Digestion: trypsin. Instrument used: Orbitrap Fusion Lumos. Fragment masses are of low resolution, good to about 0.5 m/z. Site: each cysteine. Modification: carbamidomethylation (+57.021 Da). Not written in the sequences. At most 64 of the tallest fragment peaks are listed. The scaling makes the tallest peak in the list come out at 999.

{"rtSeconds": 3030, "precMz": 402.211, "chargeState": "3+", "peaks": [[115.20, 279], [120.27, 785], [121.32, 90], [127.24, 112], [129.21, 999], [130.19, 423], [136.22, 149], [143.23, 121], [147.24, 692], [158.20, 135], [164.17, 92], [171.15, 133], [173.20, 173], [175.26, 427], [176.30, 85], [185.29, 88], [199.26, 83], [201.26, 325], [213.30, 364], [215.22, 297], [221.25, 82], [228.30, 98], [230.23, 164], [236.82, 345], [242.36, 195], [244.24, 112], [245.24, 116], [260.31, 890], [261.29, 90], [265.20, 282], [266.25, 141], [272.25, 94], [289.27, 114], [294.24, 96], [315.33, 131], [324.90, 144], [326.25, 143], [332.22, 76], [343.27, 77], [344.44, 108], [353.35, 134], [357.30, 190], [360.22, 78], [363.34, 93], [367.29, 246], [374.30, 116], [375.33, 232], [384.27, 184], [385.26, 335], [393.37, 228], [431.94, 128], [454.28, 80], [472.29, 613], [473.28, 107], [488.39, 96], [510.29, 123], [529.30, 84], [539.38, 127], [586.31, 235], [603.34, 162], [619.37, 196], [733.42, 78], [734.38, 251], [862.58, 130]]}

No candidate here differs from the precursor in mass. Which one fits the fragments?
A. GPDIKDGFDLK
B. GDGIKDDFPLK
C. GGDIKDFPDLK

Candidate C, GGDIKDFPDLK. Matching the b and y ions to the spectrum gives 7 for A, 16 for B and 18 for C.

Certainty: 0.99
Explained peaks: {"b2": 115.20, "immonium F": 120.27, "y1-H2O": 129.21, "y1": 147.24, "b3": 230.23, "y2": 260.31, "b4": 343.27, "y3-H2O": 357.30, "b7++": 367.29, "y3": 375.33, "y7++": 431.94, "y4": 472.29, "y8++": 488.39, "b6": 586.31, "y5": 619.37, "b7": 733.42, "y6": 734.38, "y7": 862.58}